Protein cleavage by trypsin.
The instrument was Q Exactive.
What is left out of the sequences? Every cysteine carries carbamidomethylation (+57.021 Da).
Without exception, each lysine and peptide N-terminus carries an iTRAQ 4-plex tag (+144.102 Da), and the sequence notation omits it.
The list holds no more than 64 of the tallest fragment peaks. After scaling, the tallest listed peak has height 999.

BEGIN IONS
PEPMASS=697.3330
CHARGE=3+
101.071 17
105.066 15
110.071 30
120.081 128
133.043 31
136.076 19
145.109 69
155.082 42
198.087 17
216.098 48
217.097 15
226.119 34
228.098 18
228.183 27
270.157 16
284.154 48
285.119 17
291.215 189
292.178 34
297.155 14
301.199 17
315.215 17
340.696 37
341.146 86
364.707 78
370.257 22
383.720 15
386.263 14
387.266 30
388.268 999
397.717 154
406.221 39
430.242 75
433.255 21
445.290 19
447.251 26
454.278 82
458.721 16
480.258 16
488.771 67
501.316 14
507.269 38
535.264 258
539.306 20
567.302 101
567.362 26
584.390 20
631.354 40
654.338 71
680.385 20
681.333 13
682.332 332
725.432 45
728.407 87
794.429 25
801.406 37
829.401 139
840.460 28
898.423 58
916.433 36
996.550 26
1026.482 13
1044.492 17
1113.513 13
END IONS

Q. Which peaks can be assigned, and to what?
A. 388.268 [y2], 682.332 [b4], 535.264 [b3], 291.215 [y1], 829.401 [b5], 120.081 [Imm-F], 728.407 [y6], 341.146 [internal PGAD], 364.707 [y6++], 654.338 [a4], 145.109 [intact tag], 898.423 [b6-H2O], 216.098 [internal SQ], 155.082 [internal PG], 631.354 [y5], 406.221 [b2], 507.269 [a3], 801.406 [a5], 916.433 [b6], 292.178 [b1], 226.119 [internal APG], 133.043 [Imm-C(cam)], 370.257 [y2-H2O], 101.071 [Imm-Q], 198.087 [internal SQ-H2O], 1044.492 [b7], 297.155 [internal APGA], 1113.513 [b8-H2O], 1026.482 [b7-H2O]

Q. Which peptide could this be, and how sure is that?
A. FNEFFSQSCAPGADPK, 0.99